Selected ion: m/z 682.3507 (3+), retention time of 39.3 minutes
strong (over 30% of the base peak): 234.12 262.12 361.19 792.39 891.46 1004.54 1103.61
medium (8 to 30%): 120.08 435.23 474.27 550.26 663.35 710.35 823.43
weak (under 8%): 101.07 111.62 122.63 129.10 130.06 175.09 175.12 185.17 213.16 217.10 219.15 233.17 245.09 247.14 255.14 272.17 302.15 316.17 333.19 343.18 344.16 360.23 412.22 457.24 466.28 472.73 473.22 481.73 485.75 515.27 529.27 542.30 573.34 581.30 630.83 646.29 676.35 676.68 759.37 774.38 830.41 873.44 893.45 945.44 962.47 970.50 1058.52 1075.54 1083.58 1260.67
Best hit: QGFSKDLADLFLEDYKR
Match confidence: very likely, 90%
Mods: none
Precursor mass error: +1.8 ppm
Intensity explained: 14%
Bond coverage: 7 of 16
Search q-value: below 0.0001
From protein: Glutamate decarboxylase (Amuc_0372, B2UN99)
Position in protein: 425-441
Species: Akkermansia muciniphila
Order not fixed by the main ion series: Q1-D9, Y15-K16
Peak labels: {"120.08": "Imm-F", "710.35": "y5", "823.43": "y6", "970.50": "y7", "676.68": "precursor-NH3+++", "581.30": "y4", "175.12": "y1", "466.28": "y3", "472.73": "b9-H2O++", "1058.52": "b10-NH3", "412.22": "y6++", "485.75": "y7++", "1075.54": "b10", "759.37": "b7-NH3", "529.27": "b10-H2O++", "542.30": "y8++", "101.07": "a1", "830.41": "b8-NH3", "1083.58": "y8", "481.73": "b9++", "676.35": "precursor-H2O+++", "473.22": "b9-NH3++"}
Further peaks fit a co-eluting peptide: NFVLVELDYPR (2+, m/z 682.86): b2 262.12, y2 272.17, b3 361.19, y3 435.23, b4 474.27, y4 550.26, b5 573.34, y5 663.35, y6 792.39, y7 891.46, y8 1004.54, y9 1103.61

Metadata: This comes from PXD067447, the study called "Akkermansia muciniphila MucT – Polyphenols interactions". This sample is of Akkermansia muciniphila ATCC BAA-835 origin. Enzymatic digestion was performed using trypsin. MS/MS on Orbitrap Exploris 480, fragmentation by HCD.